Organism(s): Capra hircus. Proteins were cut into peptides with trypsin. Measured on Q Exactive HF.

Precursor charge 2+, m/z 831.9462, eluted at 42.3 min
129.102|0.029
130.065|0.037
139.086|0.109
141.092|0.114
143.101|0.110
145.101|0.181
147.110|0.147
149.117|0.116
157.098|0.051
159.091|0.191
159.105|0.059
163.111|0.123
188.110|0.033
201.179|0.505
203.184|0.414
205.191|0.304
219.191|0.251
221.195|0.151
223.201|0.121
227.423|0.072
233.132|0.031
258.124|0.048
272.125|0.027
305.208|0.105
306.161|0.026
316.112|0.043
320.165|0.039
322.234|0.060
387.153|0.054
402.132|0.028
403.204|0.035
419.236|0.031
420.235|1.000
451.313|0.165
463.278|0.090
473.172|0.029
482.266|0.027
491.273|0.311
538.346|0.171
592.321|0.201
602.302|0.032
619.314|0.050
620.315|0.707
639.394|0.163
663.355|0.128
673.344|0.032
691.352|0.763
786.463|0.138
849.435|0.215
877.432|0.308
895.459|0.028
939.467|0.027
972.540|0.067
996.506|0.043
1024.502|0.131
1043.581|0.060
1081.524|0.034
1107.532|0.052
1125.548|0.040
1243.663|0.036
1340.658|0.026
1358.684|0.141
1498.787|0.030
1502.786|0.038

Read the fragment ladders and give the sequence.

Precursor m/z = 831.9462, charge = 2+, neutral mass = 1661.878 Da.

y ions: C-terminus first, starting mass water plus a proton (19.018):
y1 451.313: +432.295 = K(+304.21)
y2 538.346: +87.033 = S
y3 639.394: +101.048 = T
y4 786.463: +147.069 = F
y5 972.540: +186.077 = W
y6 1043.581: +71.041 = A
y8 1243.663: +200.082 = perhaps A + E (order unknown)
From the last y ion to the whole peptide (MH+): 419.22 = D with the terminal +304.21

b series read N-terminus first; origin at a proton (1.007):
b1 420.235: +419.228 = D with the terminal +304.21
b2 491.273: +71.038 = A
b3 620.315: +129.042 = E
b4 691.352: +71.037 = A
b5 877.432: +186.080 = W
b6 1024.502: +147.070 = F
b7 1125.548: +101.046 = T
From the last b ion up to MH+ less water: 519.33 = perhaps K(+304.21) + S (order unknown)

Peptide matched to the spectrum: [iTRAQ8plex]-DAEAWFTSK[iTRAQ8plex], computed mass 1661.887 Da.

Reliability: firm
Fragment assignments: 420.235 = b(1) | 691.352 = b(4) | 620.315 = b(3) | 491.273 = b(2) | 877.432 = b(5) | 849.435 = a(5) | 592.321 = a(3) | 159.091 = imm(W) | 538.346 = y(2) | 451.313 = y(1) | 639.394 = y(3) | 786.463 = y(4) | 1024.502 = b(6) | 663.355 = a(4) | 305.208 = cleaved tag | 463.278 = a(2) | 972.540 = y(5) | 1043.581 = y(6) | 1107.532 = b(7)-H2O | 258.124 = internal AW | 996.506 = a(6) | 1125.548 = b(7) | 1243.663 = y(8) | 602.302 = b(3)-H2O | 673.344 = b(4)-H2O | 272.125 = internal AEA